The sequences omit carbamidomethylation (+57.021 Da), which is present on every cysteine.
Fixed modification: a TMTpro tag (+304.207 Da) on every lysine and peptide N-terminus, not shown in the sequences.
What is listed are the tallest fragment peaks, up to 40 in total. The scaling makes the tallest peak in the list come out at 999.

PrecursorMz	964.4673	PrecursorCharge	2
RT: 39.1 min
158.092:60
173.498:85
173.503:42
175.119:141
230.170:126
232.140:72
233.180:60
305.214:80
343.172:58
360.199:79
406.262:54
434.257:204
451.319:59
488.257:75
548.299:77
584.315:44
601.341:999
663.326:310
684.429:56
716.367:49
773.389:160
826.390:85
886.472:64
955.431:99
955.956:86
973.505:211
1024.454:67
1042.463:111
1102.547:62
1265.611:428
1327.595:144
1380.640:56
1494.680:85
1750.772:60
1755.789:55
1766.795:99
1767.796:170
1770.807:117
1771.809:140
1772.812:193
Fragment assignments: y1 at 175.119; y2 at 232.140; y3 at 360.199; y4 at 488.257; y5 at 601.341; y6 at 716.367; y7 at 773.389; y8 at 886.472; y9 at 973.505; y10 at 1102.547; y11 at 1265.611; y12 at 1380.640; y13 at 1494.680; b1 at 434.257; b2 at 548.299; b3 at 663.326; b4 at 826.390; b5 at 955.431; b6 at 1042.463; b9 at 1327.595; y1-NH3 at 158.092; y3-NH3 at 343.172; y5-NH3 at 584.315; b6-H2O at 1024.454; a1 at 406.262; p-NH3++ at 955.956; whole tag at 305.214
Peptide: ENDYESIGDLQQGR, 99%
Chemical formula: C74[13C]7H127N21[15N]2O31 | Theoretical neutral mass: 1926.9244 Da | Explained intensity: 76% | Cleavages seen: 13 of 13 | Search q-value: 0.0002 | Protein match: Phosphoprotein associated with glycosphingolipid-enriched microdomains 1 (Pag1, Q9JM80) | Taxon: Rattus norvegicus

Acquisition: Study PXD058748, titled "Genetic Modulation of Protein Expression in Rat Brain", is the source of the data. Material from Rattus norvegicus was analysed. Experimental condition: material: whole brain. Proteins were proteolysed with trypsin. Fragment spectra were generated by HCD and measured on Orbitrap Fusion.